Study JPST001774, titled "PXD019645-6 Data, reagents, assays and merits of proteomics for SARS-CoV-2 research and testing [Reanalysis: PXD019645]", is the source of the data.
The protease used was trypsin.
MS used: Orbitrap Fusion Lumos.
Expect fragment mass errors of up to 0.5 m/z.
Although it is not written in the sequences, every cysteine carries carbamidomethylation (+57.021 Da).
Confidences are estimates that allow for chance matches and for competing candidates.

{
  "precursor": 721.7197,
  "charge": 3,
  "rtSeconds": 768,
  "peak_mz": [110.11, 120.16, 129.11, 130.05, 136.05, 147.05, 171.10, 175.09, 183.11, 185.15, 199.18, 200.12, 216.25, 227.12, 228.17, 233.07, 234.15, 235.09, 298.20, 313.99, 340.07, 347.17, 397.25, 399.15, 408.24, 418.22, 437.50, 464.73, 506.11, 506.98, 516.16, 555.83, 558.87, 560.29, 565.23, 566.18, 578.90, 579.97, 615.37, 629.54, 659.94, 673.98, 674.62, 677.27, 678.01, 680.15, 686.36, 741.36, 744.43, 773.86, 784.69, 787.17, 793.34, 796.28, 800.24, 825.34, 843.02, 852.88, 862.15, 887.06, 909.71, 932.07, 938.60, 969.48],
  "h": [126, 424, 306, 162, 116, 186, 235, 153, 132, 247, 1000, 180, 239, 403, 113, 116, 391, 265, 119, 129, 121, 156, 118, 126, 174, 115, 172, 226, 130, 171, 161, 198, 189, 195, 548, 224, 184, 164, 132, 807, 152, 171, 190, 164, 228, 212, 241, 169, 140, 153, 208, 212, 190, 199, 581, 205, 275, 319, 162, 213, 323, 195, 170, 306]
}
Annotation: 147.05 y1 +K; 234.15 y2 +S; 347.17 y3 +L; 418.22 y4 +A; 565.23 y5 +F; 680.15 y6 +D; 793.34 y7 +L; 969.48 y17 2+; 227.12 b2 +LL; 629.54 b11 2+; 800.24 b14 2+ +ILD; 129.11 y1-H2O; 744.43 b6-H2O; 199.18 a2; 110.11 imm H; 120.16 imm F; 136.05 imm Y; 566.18 y5 M+1
Candidates:
1. LLTDYRGHTAEILDFALSK: 0.99
Formula: C98H155N25O30
Error: +0.0 ppm
Explained intensity: 42%
Neutral mass: 2162.137 Da
Residues whose order the peaks leave open: T3-E11